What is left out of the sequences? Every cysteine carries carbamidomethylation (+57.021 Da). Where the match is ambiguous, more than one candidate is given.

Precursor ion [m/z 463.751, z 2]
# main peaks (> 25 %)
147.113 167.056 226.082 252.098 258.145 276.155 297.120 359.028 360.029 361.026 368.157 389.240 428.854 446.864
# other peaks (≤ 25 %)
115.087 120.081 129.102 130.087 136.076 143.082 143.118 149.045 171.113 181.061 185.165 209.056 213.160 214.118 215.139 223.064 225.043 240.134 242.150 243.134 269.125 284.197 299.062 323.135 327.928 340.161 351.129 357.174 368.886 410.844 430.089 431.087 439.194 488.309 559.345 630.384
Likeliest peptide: (-17.03)-QNAAAVIEK
Certainty: very strong
Molecular formula: C40H67N11O14 | Calculated monoisotopic mass: 925.4869 Da | Intensity explained: 39% | Order not fixed by the main ion series: Q1-N2
Fragment ions: 129.102 (y1-H2O), 130.087 (y1-NH3), 147.113 (y1), 209.056 (b2-NH3), 214.118 (internal-AAA), 226.082 (b2), 242.150 (internal-AAV), 258.145 (y2-H2O), 269.125 (a3), 276.155 (y2), 284.197 (internal-AVI), 297.120 (b3), 340.161 (a4), 351.129 (b4-NH3), 368.157 (b4), 389.240 (y3), 439.194 (b5), 488.309 (y4), 559.345 (y5), 630.384 (y6)

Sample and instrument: The specimen is from Rattus norvegicus. Experimental condition: method: nanoLC-MS/MS, data-dependent acquisition, label-free. Proteins were proteolysed with trypsin.